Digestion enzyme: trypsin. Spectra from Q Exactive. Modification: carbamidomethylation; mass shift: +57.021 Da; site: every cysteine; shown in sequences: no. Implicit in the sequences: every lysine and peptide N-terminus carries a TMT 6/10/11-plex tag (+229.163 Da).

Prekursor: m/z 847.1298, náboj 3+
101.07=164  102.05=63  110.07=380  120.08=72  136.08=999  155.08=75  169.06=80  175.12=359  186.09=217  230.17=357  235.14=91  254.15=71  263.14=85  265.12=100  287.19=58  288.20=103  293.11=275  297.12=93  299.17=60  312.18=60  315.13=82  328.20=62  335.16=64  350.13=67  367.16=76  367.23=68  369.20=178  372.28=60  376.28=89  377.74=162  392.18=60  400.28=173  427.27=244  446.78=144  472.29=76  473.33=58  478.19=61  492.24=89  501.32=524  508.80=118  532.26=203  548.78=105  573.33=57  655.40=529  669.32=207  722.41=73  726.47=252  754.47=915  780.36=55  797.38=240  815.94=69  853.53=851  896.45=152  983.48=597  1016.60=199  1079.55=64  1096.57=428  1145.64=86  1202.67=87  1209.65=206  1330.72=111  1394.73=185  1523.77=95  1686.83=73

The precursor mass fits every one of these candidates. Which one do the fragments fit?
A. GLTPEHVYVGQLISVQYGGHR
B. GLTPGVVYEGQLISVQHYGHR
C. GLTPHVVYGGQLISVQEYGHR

B, peptide GLTPGVVYEGQLISVQHYGHR. b and y ions matched: 6 for A, 26 for B and 7 for C.

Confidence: 99%
Ion assignments:
101.07  imm(Q)
102.05  imm(E)
110.07  imm(H)
136.08  imm(Y)
155.08  int. PG
175.12  y1
186.09  int. GQ
230.17  whole tag
235.14  int. VY-CO
254.15  int. PGV
263.14  int. VY
265.12  int. YE-CO
287.19  b1
293.11  int. YE
297.12  int. EGQ-H2O
299.17  int. GQL
312.18  y2
315.13  int. EGQ
335.16  y5(2+)
350.13  int. YEG
369.20  y3
372.28  a2
392.18  int. VYE
400.28  b2
473.33  a3
478.19  int. YEGQ
492.24  y8(2+)
501.32  b3
532.26  y4
548.78  y9(2+)
655.40  b5
669.32  y5
726.47  a6
754.47  b6
780.36  y6-NH3
797.38  y6
853.53  b7
896.45  y7
983.48  y8
1016.60  b8
1079.55  y9-NH3
1096.57  y9
1145.64  b9
1202.67  b10
1209.65  y10
1330.72  b11
1394.73  y12
1523.77  y13
1686.83  y14